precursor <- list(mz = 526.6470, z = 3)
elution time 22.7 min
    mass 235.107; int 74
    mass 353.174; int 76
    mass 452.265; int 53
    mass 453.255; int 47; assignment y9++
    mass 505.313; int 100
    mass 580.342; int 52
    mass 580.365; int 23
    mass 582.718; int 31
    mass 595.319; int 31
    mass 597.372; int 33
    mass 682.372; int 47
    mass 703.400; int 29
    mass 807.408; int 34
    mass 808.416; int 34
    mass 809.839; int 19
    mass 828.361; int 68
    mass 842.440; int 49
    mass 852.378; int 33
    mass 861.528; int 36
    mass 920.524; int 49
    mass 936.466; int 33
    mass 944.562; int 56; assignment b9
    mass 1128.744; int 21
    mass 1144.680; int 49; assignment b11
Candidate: FIGKKVGDVVTVSTK
Probability correct: 60%
Measured neutral mass: 1576.919 Da

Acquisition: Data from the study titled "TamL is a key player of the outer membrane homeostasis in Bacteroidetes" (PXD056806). The analysed material came from Flavobacterium johnsoniae. Experimental condition: medium: CYE medium. The sample was digested using trypsin. MS/MS acquired on timsTOF Pro.